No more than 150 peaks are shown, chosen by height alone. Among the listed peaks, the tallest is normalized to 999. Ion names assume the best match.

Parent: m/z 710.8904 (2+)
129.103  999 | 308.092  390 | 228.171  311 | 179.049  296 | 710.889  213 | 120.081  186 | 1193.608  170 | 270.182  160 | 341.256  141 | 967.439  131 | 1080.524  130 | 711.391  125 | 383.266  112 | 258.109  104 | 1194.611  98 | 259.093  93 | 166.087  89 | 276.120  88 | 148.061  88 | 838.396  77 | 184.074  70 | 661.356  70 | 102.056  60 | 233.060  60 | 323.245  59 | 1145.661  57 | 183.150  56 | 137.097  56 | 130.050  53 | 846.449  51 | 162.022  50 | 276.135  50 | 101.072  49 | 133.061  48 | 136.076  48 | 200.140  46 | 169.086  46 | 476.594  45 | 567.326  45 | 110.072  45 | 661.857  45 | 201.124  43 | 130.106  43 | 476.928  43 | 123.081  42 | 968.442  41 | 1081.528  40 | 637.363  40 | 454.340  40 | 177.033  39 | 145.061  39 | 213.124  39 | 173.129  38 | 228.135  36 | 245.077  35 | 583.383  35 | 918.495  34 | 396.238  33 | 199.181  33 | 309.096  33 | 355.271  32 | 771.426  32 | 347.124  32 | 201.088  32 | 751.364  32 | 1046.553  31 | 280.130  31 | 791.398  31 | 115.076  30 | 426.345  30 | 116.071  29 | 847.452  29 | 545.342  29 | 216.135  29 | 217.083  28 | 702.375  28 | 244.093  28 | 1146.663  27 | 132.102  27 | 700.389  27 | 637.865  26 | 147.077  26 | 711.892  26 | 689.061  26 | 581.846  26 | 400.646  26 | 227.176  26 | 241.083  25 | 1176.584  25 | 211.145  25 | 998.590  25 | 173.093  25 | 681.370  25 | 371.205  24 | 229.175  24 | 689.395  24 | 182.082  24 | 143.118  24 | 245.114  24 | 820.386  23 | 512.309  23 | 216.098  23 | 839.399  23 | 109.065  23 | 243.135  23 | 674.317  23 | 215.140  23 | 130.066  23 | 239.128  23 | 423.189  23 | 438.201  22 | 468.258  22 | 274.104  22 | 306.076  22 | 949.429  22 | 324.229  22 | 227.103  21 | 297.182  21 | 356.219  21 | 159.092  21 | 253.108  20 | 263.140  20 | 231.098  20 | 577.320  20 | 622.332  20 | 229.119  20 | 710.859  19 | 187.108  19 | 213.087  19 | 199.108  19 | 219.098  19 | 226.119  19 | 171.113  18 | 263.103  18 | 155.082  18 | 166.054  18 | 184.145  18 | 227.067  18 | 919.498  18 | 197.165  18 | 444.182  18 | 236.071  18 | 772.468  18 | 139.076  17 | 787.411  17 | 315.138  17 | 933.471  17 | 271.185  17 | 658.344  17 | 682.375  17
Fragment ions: 148.061 y1 +E, 276.120 y2 +Q, 423.189 y3 +F, 751.364 y6 +KEA, 838.396 y7 +S, 967.439 y8 +E, 1080.524 y9 +I, 1193.608 y10 +L, 661.356 y11^2 +K, 228.171 b2 +VK, 341.256 b3 +L, 454.340 b4 +I, 583.383 b5 +E, 998.590 b9, 1145.661 b10 +F, 637.363 b11^2 +Q, 130.050 y1-H2O, 258.109 y2-H2O, 259.093 y2-NH3, 820.386 y7-H2O, 949.429 y8-H2O, 1176.584 y10-NH3, 211.145 b2-NH3, 323.245 b3-H2O, 324.229 b3-NH3, 426.345 a4, 702.375 p-NH3^2, 710.889 p^2, 355.271 internal KLI, 356.219 internal LIE, 101.072 immonium Q, 102.056 immonium E, 120.081 immonium F, 229.175 b2 isotope, 637.865 b11^2 isotope, 661.857 y11^2 isotope, 711.391 p^2 isotope, 711.892 p^2 2nd isotope, 839.399 y7 isotope, 968.442 y8 isotope, 1081.528 y9 isotope, 1146.663 b10 isotope, 1194.611 y10 isotope
Rank 1: VKLIESKEAFQE
Match probability: 99%
Modifications: none
Formula: C64H105N15O21
Precursor mass error: +3.7 ppm
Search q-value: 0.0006
Protein: Thioredoxin (Txn, P10639)
Residues: 2-13
Species: Mus musculus
Precursor neutral mass: 1419.766 Da
Order taken from the database: K7-A9

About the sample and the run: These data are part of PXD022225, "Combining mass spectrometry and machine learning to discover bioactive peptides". The sample material stems from Mus musculus. Sample conditions: material: brain; strain: C57BL/KS; genotype: Lepr db/+; health: lean control; time: age 15 weeks. Digestion: none; peptides measured without protease treatment. Fragmentation by HCD.